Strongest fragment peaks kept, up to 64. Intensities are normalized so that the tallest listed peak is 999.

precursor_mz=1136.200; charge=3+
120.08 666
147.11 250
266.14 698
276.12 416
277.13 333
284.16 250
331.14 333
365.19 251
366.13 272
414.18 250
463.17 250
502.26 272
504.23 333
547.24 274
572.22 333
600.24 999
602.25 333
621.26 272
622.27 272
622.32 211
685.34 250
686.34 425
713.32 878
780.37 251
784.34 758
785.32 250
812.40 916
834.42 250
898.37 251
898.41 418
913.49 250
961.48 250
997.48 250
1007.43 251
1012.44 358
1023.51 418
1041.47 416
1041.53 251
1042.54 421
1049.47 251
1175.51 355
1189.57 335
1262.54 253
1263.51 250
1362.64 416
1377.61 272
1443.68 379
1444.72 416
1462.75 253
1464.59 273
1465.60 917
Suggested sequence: DAFEHIVTQFSSVPVSVVSDSYDIYNAC[Carbamidomethyl]EK
Chance of being right: 0.90
Could also be: -
Calculated monoisotopic mass: 3405.5711 Da
Matched intensity: 37%
Cleavages seen: 10 of 29
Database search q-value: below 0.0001
From protein: Nicotinamide phosphoribosyltransferase (NAMPT, P43490)
Taxon: Homo sapiens
Peak labels:
* 366.13 = internal-DSY
* 414.18 = internal-FEH
* 600.24 = b5
* 621.26 = y5
* 713.32 = b6
* 784.34 = y6
* 812.40 = b7
* 1012.44 = y8
* 1023.51 = b9-H2O
* 1175.51 = y9
* 1189.57 = b22-NH3^2+
* 1262.54 = y10
* 1362.64 = b12
* 1443.68 = b13-H2O
* 1464.59 = y12

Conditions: Species of origin: Homo sapiens. Enzymatic digestion was performed using trypsin. Data were collected on TripleTOF 5600.